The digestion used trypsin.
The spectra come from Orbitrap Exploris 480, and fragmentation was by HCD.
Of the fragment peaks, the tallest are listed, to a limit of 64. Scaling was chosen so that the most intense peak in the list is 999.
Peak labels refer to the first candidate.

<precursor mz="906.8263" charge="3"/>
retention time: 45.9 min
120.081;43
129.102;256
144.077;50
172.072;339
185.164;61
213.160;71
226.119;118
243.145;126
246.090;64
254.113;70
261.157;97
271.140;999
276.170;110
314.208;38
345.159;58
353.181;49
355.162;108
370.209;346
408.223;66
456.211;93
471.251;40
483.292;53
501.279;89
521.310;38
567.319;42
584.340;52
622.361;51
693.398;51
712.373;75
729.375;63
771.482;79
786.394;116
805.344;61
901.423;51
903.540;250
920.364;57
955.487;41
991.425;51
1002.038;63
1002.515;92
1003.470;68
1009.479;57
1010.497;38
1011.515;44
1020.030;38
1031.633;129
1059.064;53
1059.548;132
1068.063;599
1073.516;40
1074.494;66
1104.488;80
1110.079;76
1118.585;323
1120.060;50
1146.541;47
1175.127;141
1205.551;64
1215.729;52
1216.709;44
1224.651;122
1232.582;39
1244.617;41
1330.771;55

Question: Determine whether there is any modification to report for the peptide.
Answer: No, nothing to report.

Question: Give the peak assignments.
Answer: y2 261.157, y3 408.223, y4 521.310, y5 622.361, y6 693.398, y8 903.540, y9 1031.633, y11 1215.729, y12 1330.771, y17 2+ 955.487, y19 2+ 1068.063, y20 2+ 1118.585, y21 2+ 1175.127, y22 2+ 1224.651, b2 172.072, b3 271.140, b4 370.209, b5 483.292, b6 584.340, y19-H2O 2+ 1059.064, y19-NH3 2+ 1059.548, y20-NH3 2+ 1110.079, b3-NH3 254.113, b4-NH3 353.181, b6-NH3 567.319, a2 144.077, a3 243.145, internal VI-CO 185.164, internal VI 213.160, internal PQ 226.119, internal FK 276.170, internal VIT 314.208, internal PQE 355.162, internal TPQE 456.211, immonium F 120.081

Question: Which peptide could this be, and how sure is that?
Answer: NGVVITPQETSFDDAIKPIATLFKN - 90%
Probably co-isolated: NMVTGAAQMDGAILVVAATDGPMPQTR [z=3] - b2 246.090, b3 345.159, y4 501.279, y6 729.375, y7 786.394, y8 901.423